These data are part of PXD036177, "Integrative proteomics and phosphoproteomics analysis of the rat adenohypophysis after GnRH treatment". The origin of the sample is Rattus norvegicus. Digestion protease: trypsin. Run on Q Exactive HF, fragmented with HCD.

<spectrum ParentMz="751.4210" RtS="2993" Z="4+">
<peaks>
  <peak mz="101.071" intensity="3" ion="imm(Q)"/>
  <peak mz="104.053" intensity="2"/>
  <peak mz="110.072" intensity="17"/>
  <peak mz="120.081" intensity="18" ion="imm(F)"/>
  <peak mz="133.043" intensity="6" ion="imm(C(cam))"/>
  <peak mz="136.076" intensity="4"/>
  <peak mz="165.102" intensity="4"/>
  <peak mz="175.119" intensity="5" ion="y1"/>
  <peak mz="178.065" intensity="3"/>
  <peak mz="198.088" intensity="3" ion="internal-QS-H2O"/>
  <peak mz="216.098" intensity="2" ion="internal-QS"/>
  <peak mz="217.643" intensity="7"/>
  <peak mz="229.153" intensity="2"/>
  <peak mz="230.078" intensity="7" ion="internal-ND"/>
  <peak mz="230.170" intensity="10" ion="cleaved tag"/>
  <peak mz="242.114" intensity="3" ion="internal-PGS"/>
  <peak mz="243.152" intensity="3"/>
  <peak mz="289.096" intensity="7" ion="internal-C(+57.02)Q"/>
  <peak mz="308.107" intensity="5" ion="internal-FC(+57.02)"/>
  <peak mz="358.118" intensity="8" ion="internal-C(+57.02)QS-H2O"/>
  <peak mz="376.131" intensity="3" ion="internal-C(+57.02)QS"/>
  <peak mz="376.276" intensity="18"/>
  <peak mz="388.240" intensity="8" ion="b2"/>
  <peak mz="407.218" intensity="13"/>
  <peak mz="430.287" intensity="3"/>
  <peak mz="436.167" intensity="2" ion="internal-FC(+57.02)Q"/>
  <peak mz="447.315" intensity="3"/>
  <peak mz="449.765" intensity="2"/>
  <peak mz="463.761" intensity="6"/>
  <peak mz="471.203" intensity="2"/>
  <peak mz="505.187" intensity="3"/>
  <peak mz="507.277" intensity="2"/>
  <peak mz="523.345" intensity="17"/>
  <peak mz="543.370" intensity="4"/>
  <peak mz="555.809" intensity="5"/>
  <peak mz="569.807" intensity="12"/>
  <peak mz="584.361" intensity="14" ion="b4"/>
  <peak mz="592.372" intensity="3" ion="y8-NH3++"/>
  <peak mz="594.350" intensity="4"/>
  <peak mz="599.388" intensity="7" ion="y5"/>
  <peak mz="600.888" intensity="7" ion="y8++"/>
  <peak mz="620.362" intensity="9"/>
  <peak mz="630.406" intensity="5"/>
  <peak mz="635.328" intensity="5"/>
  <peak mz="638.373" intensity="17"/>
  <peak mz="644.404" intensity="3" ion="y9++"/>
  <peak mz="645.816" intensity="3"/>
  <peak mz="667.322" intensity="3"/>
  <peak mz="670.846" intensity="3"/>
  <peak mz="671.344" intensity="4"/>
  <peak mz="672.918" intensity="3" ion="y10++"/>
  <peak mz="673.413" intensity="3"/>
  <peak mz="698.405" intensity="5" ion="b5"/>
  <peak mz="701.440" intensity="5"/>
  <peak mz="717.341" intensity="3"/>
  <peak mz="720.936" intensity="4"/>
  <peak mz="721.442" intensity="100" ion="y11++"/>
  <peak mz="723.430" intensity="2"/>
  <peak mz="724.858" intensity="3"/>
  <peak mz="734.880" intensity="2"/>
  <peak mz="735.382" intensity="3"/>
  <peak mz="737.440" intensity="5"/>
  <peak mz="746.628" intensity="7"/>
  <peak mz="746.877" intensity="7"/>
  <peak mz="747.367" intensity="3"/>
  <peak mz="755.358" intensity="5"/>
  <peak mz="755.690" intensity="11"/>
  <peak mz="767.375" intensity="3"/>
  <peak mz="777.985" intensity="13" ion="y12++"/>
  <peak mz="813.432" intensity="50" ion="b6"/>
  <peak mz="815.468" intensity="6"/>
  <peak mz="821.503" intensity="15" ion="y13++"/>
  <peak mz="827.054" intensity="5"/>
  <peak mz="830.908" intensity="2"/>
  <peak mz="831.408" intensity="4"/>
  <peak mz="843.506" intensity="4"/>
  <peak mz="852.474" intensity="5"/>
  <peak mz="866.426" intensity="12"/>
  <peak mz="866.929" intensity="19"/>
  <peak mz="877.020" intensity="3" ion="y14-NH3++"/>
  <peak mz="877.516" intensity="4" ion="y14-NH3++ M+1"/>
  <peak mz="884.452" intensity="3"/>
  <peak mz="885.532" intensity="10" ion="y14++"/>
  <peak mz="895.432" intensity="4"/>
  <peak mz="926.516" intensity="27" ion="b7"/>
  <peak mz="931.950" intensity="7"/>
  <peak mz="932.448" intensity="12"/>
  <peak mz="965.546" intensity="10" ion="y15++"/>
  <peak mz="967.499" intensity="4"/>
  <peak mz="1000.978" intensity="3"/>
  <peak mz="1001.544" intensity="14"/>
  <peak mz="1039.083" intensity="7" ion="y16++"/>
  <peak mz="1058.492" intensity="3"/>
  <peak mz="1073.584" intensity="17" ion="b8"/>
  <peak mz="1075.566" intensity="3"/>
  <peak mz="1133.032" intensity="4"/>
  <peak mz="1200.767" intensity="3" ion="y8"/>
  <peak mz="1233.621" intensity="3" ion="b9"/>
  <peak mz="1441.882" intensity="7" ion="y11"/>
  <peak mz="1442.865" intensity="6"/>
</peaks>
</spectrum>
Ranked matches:
1. (+229.16)-ASPVNDIFC(+57.02)QSLPGSPFK(+229.16)PLTLR (confidence 99%)
Modifications: a TMT 6/10/11-plex tag on the N-terminus, carbamidomethylation on C9 and a TMT 6/10/11-plex tag on K18
Formula: C131[13C]8H222N32[15N]2O37S
Error: +2.8 ppm
Matched intensity: 52%
Bonds covered: 15 of 22
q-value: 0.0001